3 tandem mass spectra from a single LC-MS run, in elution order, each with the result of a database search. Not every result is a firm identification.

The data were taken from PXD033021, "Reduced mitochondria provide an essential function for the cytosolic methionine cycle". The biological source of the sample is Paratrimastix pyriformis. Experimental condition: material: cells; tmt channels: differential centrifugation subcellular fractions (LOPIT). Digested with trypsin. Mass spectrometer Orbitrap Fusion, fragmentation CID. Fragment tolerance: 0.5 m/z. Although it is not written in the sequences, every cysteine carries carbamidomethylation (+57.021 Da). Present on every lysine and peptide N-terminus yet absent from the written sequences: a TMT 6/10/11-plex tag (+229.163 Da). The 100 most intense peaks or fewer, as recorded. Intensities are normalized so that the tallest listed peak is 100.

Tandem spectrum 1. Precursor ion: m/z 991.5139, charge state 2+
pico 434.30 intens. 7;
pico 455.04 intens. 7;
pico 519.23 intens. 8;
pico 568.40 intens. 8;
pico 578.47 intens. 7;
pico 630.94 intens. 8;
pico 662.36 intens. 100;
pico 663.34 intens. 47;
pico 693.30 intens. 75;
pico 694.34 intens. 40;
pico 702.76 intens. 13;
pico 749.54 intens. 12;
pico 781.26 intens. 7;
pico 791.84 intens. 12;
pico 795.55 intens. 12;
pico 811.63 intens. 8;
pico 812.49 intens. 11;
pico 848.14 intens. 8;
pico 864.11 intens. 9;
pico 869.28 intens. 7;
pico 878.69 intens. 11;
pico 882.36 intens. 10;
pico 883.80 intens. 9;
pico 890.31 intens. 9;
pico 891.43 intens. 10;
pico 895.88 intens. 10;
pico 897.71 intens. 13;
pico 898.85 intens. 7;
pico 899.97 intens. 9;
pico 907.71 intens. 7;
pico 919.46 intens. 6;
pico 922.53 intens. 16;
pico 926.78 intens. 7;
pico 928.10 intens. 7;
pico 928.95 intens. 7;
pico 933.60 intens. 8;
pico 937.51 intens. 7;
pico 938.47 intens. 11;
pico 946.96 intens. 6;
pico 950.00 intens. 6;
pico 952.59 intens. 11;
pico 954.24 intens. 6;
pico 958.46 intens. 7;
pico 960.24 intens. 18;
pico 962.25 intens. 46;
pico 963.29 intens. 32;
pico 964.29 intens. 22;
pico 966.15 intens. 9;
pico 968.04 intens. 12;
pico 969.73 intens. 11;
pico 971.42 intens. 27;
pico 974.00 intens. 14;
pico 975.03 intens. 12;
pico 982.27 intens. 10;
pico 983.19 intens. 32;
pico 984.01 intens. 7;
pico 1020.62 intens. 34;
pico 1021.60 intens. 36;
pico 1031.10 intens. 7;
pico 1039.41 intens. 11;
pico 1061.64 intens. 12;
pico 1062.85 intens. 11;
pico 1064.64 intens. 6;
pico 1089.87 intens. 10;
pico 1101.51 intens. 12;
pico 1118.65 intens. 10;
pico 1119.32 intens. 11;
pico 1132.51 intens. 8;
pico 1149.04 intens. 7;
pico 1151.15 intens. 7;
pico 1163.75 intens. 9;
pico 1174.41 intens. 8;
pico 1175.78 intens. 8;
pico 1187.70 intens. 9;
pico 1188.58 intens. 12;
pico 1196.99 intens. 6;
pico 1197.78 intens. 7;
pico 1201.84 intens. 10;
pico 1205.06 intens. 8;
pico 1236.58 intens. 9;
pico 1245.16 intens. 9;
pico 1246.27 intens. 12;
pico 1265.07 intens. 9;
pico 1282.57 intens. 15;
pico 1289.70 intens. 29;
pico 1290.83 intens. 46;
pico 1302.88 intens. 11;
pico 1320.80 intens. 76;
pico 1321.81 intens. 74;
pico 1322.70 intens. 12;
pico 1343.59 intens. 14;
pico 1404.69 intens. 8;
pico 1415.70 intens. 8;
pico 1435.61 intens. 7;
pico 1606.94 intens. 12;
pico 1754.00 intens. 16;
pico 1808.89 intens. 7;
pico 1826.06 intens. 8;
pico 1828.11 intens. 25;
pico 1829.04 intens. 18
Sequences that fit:
1. FGLN(deam)GQDVLDNVAYAR (secure, 99%)
Modified residues: deamidation on N4
Calculated monoisotopic mass: 1981.0108 Da
Precursor error: +1.2 ppm
Bond coverage: 7 of 15
Taxon: Paratrimastix pyriformis
Peak annotations:
  693.30 y6
  1020.62 y9 +VLD
  568.40 y10²⁺ +D
  1320.80 y12 +GQ
  1435.61 y13 +N(deam)
  434.30 b2 +FG
  662.36 b4 +LN(deam)
  962.25 b7 +GQD
  1061.64 b8 +V
  1289.70 b10 +LD
  1118.65 y10-NH3
  519.23 a3
  663.34 b4 13C
  694.34 y6 13C
  963.29 b7 13C
  1321.81 y12 13C

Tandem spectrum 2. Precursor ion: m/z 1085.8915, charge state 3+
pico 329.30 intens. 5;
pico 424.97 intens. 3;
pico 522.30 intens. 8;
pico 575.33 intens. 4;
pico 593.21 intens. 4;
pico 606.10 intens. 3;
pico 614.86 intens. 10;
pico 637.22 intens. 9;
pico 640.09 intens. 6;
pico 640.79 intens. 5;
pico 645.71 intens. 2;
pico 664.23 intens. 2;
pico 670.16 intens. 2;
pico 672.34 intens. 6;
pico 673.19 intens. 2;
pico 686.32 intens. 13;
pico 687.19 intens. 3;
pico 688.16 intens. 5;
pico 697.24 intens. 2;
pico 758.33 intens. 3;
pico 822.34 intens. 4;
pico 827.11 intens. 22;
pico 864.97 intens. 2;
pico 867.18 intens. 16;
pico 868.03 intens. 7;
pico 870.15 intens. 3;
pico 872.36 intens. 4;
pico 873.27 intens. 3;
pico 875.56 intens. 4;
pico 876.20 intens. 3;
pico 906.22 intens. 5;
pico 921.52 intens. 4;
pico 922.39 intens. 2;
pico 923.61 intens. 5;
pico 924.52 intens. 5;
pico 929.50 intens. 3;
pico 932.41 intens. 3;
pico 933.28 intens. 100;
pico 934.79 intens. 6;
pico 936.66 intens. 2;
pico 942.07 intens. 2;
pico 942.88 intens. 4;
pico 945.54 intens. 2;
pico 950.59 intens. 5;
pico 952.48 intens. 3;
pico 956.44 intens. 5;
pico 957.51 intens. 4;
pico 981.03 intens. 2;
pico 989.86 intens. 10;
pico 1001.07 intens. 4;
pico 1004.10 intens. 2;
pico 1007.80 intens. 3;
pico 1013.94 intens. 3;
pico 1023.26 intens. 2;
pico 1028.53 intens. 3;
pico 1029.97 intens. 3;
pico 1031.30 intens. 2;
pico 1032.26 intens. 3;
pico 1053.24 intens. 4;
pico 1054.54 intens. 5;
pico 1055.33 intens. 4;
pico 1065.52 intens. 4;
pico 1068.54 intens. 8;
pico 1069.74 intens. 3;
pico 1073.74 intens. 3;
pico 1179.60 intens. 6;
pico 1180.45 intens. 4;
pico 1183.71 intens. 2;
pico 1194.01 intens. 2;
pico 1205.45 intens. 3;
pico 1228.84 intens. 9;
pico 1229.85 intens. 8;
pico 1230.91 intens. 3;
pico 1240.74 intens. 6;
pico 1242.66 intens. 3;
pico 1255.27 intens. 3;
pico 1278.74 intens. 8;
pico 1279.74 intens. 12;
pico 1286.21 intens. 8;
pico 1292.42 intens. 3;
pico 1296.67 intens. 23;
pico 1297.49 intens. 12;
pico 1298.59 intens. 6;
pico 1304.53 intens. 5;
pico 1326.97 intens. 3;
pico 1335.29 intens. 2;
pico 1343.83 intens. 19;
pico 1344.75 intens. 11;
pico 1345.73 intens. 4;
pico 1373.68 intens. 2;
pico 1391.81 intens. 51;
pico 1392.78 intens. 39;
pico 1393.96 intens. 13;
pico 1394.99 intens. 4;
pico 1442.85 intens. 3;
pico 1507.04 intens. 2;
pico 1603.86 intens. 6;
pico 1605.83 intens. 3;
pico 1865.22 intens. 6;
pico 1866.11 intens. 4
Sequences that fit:
1. GN(deam)CFLQQAEIPDPLVDPTTNEPVNK (favoured, 75%)
2. GNCFLQ(deam)QAEIPDPLVDPTTNEPVNK (outside chance, 5%)
Too few site-determining ions to place the modification firmly.
Taxon: Paratrimastix pyriformis
Peak annotations for the first candidate:
  1228.84 y9
  614.86 y9²⁺
  1343.83 y10 +D
  1442.85 y11 +V
  827.11 y13²⁺ +PL
  1865.22 y15 +PD
  933.28 y15²⁺
  989.86 y16²⁺ +I
  950.59 b6
  1278.74 b9 +QAE
  1391.81 b10 +I
  1603.86 b12 +PD
  1229.85 y9 13C
  1344.75 y10 13C
  1392.78 b10 13C
  1866.11 y15 13C

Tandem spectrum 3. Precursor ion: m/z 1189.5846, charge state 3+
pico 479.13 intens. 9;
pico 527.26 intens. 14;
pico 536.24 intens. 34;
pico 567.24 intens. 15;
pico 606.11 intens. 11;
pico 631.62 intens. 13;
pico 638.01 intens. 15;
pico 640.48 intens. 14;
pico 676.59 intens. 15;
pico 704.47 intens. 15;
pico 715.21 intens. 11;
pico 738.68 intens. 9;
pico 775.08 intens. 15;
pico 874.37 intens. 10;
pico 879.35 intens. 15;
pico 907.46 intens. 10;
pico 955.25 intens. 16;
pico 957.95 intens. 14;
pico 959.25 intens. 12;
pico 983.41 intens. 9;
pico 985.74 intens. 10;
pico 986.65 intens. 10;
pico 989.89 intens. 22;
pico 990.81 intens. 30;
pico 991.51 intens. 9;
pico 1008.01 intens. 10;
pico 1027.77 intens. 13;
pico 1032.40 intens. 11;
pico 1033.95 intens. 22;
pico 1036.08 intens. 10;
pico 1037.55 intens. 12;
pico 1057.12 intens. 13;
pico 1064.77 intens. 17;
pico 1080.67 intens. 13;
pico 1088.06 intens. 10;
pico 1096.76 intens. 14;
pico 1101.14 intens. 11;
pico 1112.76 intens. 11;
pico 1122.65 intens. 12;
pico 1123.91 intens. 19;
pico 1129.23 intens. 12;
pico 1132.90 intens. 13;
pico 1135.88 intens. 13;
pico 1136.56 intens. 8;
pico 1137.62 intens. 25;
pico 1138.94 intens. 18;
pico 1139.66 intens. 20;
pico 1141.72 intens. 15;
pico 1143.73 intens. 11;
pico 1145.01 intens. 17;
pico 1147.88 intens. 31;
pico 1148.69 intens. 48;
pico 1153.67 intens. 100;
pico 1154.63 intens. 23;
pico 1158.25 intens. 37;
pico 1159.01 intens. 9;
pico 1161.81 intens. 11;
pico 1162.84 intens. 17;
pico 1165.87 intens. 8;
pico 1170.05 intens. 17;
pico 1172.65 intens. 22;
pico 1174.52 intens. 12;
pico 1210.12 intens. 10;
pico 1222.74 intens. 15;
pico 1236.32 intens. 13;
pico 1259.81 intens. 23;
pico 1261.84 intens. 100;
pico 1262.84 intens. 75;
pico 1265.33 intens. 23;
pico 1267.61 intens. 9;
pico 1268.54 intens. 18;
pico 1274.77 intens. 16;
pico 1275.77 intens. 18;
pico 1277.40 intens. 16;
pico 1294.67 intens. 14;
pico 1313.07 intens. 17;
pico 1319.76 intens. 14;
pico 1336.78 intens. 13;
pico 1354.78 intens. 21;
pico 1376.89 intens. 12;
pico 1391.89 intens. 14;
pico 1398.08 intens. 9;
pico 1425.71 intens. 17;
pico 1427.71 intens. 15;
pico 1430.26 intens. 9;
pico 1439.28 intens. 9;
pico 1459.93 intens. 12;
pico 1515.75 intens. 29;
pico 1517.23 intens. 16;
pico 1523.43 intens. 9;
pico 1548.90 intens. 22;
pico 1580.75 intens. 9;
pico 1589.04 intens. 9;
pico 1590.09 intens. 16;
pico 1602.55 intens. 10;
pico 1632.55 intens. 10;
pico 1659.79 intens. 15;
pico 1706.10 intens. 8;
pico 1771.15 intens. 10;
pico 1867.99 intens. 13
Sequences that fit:
1. VFDLPAIYIPTEAEN(deam)DNCPNAIEDVCK (outside chance, 25%)
2. VFDLPAIYIPTEAENDN(deam)CPNAIEDVCK (outside chance, 20%)
3. VFDLPAIYIPTEAENDNCPN(deam)AIEDVCK (outside chance, 15%)
Peak annotations for the first candidate:
  536.24 y2 +CK
  879.35 y5 +EDV
  1274.77 y9
  638.01 y9²⁺
  1548.90 y11 +NC
  775.08 y11²⁺
  1153.67 y18²⁺
  1210.12 y19²⁺ +I
  704.47 b4
  985.74 b7 +PAI
  1148.69 b8 +Y
  1261.84 b9 +I
  1459.93 b11 +PT
  1589.04 b12 +E
  1262.84 b9 13C